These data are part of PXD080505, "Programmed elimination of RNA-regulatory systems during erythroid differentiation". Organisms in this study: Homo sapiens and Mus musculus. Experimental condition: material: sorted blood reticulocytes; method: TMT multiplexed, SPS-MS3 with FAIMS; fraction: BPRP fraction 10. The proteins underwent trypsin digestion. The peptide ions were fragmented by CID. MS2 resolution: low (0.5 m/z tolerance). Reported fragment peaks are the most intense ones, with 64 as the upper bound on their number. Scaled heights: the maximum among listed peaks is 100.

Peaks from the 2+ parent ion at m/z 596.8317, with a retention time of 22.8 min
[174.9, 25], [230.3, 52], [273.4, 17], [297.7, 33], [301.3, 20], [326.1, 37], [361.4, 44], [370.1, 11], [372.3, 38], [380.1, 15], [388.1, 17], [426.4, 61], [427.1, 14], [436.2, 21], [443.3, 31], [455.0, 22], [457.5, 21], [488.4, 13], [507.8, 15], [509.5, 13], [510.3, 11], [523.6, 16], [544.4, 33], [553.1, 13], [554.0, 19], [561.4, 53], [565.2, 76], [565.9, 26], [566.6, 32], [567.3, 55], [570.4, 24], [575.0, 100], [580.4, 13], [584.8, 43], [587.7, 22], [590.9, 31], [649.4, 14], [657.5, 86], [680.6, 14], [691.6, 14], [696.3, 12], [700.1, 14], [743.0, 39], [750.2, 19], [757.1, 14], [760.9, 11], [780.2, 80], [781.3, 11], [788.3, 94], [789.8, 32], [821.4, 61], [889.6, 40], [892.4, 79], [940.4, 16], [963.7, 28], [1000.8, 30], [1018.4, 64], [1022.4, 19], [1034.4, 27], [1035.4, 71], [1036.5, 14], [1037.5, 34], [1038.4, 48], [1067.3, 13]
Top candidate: [+229.1629]-AAATLMTER (near certain, 99%)
Modifications: a TMT 6/10/11-plex tag on the N-terminus | Elemental formula: C47[13C]4H90N13[15N]O16S | Calculated mass: 1191.6484 Da | Mass error: +0.3 ppm | Intensity explained: 30% | Bond coverage: 8 of 8 | Organism: Mus musculus | Neutral mass: 1191.649 Da | Residues whose order the peaks leave open: none
Assignments:
649.4 → y5
750.2 → y6
821.4 → y7
892.4 → y8
301.3 → b1
372.3 → b2
443.3 → b3
544.4 → b4
657.5 → b5
788.3 → b6
889.6 → b7
1018.4 → b8
273.4 → a1
587.7 → p-H2O²⁺